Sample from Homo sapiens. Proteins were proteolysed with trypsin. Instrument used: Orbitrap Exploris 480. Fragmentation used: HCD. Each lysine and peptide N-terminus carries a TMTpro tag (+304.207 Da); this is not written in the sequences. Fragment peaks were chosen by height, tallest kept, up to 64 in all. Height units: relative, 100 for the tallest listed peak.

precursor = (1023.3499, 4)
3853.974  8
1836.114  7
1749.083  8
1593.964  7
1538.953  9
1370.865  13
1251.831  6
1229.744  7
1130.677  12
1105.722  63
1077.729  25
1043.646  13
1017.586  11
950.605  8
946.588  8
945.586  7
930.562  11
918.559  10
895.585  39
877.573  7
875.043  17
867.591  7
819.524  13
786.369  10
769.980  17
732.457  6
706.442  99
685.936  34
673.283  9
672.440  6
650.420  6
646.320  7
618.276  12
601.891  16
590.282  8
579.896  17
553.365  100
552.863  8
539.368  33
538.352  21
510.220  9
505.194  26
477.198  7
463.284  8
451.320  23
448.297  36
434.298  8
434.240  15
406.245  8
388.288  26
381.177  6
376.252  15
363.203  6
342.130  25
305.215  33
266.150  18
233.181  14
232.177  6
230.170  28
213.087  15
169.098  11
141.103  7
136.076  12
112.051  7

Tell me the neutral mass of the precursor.
4089.370 Da; that is (m/z − 1.00728) times 4.

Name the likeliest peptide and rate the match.
ASKPLPPAPAPDEYLVSPITGEKIPASK, probability 99%

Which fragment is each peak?
451.320 is y1, 538.352 is y2, 706.442 is y4, 819.524 is y5, 1251.831 is y6, 1749.083 is y11, 875.043 is y11^2, 1836.114 is y12, 918.559 is y12^2, 376.252 is b1, 463.284 is b2, 895.585 is b3, 448.297 is b3^2, 1105.722 is b5, 553.365 is b5^2, 601.891 is b6^2, 650.420 is b7^2, 1370.865 is b8, 685.936 is b8^2, 1538.953 is b10, 769.980 is b10^2, 434.298 is y1-NH3, 877.573 is b3-H2O, 867.591 is a3, 1077.729 is a5, 141.103 is internal-PA-CO, 169.098 is internal-PA, 213.087 is internal-PD, 266.150 is internal-PPA, 342.130 is internal-PDE, 363.203 is internal-PPAP, 381.177 is internal-PAPD, 434.240 is internal-PPAPA, 505.194 is internal-PDEY, 510.220 is internal-PAPDE, 618.276 is internal-PDEYL, 673.283 is internal-PAPDEY, 732.457 is internal-GEKI, 930.562 is internal-PITGEK, 136.076 is Imm-Y, 305.215 is tag ion

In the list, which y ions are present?
y1, y2, y4, y5, y6, y11 and y12.